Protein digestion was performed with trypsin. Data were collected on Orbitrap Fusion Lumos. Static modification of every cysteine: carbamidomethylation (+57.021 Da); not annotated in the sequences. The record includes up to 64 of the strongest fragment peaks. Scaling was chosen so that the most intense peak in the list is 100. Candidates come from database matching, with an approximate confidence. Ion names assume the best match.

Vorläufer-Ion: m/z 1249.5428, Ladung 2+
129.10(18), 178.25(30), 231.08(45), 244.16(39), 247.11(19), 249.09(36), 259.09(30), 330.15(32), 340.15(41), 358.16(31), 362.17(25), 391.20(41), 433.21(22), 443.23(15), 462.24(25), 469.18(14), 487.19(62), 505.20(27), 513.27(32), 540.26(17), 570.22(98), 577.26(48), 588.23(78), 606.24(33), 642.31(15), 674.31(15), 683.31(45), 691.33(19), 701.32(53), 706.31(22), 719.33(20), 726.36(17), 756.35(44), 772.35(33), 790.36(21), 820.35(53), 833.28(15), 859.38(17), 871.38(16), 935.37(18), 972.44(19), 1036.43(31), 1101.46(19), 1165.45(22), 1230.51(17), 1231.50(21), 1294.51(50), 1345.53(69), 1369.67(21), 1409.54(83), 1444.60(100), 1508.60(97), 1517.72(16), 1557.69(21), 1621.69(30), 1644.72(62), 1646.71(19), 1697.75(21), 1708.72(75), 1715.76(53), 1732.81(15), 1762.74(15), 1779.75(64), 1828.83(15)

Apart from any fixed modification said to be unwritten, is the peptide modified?
Affirmative: oxidation on M4 and oxidation on M20.

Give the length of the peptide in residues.
Its length is 22 residues.

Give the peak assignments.
m/z 129.10: y1-H2O
m/z 231.08: internal M(ox)T-H2O
m/z 244.16: y2
m/z 247.11: internal VM(ox)
m/z 249.09: internal M(ox)T
m/z 259.09: b2
m/z 340.15: b3-H2O
m/z 358.16: b3
m/z 362.17: internal M(ox)TL
m/z 391.20: y3
m/z 433.21: internal M(ox)TLA
m/z 487.19: b4-H2O
m/z 505.20: b4
m/z 513.27: y5-CH4SO
m/z 577.26: y5
m/z 588.23: b5-H2O
m/z 606.24: b5
m/z 642.31: y6-CH4SO
m/z 691.33: a6
m/z 701.32: b6-H2O
m/z 706.31: y6
m/z 719.33: b6
m/z 726.36: b7-CH4SO
m/z 756.35: y7-CH4SO
m/z 772.35: b7-H2O
m/z 790.36: b7
m/z 820.35: y7
m/z 859.38: b8-H2O
m/z 871.38: y8-CH4SO
m/z 935.37: y8
m/z 1036.43: y9
m/z 1101.46: y10-CH4SO
m/z 1230.51: y11-CH4SO
m/z 1231.50: y11-CH4SO iso1
m/z 1294.51: y11
m/z 1345.53: y12-CH4SO
m/z 1409.54: y12
m/z 1444.60: y13-CH4SO
m/z 1508.60: y13
m/z 1557.69: y14-CH4SO
m/z 1621.69: y14
m/z 1644.72: y15-CH4SO
m/z 1708.72: y15
m/z 1715.76: y16-CH4SO
m/z 1762.74: y16-NH3
m/z 1779.75: y16

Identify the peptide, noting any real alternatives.
EEVM(ox)TLASIVDEETDNEGEM(ox)PK, almost certain, 99%

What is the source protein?
Endolytic murein transglycosylase (mltG, A0A2G8ICC4), residues 208 to 229.

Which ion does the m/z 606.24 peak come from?
The ion observed at m/z 606.24 is b5. It represents the first 5 residues (EEVMT), charge 1+.

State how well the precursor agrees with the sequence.
The calculated m/z equals 1249.5435; accordingly, the error equals -0.5 ppm.

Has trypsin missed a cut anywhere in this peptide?
None present.